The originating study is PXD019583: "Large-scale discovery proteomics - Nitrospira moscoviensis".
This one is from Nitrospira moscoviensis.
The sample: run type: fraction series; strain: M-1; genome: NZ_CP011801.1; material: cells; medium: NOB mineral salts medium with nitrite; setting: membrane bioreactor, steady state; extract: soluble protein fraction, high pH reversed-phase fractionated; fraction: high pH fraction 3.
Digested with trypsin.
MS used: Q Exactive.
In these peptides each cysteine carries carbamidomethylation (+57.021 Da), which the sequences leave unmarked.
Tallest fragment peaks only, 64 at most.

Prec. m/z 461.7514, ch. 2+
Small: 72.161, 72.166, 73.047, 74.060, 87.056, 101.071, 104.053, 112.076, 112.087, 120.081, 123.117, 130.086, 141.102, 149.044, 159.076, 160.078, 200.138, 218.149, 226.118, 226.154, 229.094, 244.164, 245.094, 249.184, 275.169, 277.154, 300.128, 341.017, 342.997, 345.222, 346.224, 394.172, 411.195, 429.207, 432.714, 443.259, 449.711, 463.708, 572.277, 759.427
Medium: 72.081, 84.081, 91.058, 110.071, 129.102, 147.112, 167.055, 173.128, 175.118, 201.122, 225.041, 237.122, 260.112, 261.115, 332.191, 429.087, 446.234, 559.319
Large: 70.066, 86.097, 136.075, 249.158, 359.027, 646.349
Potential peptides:
1) YLSLNGGAK (high, 99%)
Mods: none | Formula: C41H67N11O13 | Error: -4.0 ppm | Matched intensity: 49% | Bond coverage: 8 of 8 | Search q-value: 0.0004 | Protein's organism: Nitrospira moscoviensis | Precursor neutral mass: 921.488 Da | Residues the ladder does not order: none
Peak annotations:
84.081  imm. K-NH3
86.097  imm. L/I
87.056  imm. N
129.102  y1-H2O
130.086  y1-NH3
136.075  imm. Y
147.112  y1
200.138  y2-H2O
201.122  y2-NH3
218.149  y2
229.094  int NGG
249.158  a2
275.169  y3
277.154  b2
300.128  int NGGA
332.191  y4
429.207  y5-NH3
446.234  y5
559.319  y6
646.349  y7
759.427  y8